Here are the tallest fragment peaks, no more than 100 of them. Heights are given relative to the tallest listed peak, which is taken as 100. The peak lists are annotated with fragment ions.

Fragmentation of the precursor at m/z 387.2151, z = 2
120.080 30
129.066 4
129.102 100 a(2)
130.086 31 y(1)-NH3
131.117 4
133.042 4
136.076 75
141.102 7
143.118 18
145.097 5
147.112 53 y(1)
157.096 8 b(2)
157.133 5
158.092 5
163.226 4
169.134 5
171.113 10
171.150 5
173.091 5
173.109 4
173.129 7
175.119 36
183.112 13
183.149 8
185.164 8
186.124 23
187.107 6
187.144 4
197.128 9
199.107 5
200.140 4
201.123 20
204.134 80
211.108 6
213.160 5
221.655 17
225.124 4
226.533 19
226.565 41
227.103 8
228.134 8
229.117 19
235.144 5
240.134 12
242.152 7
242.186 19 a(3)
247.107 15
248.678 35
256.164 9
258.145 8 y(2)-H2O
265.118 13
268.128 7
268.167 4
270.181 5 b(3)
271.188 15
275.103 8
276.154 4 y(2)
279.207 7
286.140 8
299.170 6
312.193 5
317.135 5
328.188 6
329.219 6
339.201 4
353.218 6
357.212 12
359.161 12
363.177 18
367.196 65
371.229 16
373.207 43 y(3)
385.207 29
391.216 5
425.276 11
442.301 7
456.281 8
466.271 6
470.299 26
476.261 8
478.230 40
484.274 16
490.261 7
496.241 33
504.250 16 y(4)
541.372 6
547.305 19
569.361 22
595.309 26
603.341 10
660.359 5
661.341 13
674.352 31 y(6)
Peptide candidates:
  VGIMPEK (confidence 98%)
Formula: C34H60N8O10S; Error: +0.4 ppm; Backbone bonds with an ion: 6 of 6; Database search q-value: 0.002; Source protein: CoA-binding protein (CBS1_09675, A0ABX5QU45); Location: 131-137; Organism: Fervidobacterium changbaicum; Precursor neutral mass: 772.416 Da; Order not shown by the fragments: none

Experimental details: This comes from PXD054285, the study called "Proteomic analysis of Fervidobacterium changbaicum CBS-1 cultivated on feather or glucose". The sample originates from Fervidobacterium changbaicum. Sample details: strain: CBS-1; genome: CP026721. Digestion enzyme: trypsin. Note that the instrument was Orbitrap Exploris 480.